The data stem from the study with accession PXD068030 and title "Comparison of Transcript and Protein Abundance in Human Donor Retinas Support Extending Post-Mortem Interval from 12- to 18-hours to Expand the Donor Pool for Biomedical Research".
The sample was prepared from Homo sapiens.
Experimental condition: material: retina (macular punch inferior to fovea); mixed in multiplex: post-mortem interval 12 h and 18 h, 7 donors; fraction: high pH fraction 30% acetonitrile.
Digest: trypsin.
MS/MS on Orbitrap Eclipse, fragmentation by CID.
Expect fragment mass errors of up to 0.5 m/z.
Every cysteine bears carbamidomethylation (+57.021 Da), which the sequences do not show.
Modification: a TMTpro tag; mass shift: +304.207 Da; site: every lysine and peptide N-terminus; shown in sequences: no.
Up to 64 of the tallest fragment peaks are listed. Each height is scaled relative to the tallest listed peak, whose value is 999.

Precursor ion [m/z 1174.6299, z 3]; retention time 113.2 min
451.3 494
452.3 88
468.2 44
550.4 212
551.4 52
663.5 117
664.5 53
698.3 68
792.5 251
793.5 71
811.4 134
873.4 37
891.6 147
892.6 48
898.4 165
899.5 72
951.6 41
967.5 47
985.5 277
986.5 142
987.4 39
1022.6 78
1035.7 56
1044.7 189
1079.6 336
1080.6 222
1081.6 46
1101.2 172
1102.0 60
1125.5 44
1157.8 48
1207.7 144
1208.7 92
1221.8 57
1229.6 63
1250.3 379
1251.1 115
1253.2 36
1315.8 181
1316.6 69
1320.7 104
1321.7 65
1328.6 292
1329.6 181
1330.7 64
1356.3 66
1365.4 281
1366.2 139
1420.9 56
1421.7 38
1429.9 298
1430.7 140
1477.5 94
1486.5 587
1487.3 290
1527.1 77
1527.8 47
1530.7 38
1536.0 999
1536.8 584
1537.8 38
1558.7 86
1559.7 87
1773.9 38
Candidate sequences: {"YTELSSPFVTESQQDALLQGMVELVK selected as M+1": "90%"}
Modifications: only the fixed ones | Elemental formula: C145[13C]14H256N32[15N]4O50S | Intensity explained: 77%
Annotation: {"y1": 451.3, "y1 isotope": 452.3, "b1": 468.2, "y2": 550.4, "y3": 663.5, "y3 isotope": 664.5, "b3": 698.3, "y4": 792.5, "b4": 811.4, "y5": 891.6, "y5 isotope": 892.6, "b5": 898.4, "b5 isotope": 899.5, "b14++": 951.6, "b6-H2O": 967.5, "b6": 985.5, "b6 isotope": 986.5, "y6": 1022.6, "b16-H2O++": 1035.7, "b16++": 1044.7, "y7": 1079.6, "y7 isotope": 1080.6, "b17++": 1101.2, "b18++": 1157.8, "y8": 1207.7, "y8 isotope": 1208.7, "b19++": 1221.8, "b8": 1229.6, "b20++": 1250.3, "b21++": 1315.8, "y9": 1320.7, "y9 isotope": 1321.7, "b9": 1328.6, "b9 isotope": 1329.6, "b22++": 1365.4, "b23-H2O++": 1420.9, "b23++": 1429.9, "b24++": 1486.5, "b25++": 1536.0, "b11": 1558.7, "b11 isotope": 1559.7, "b13": 1773.9}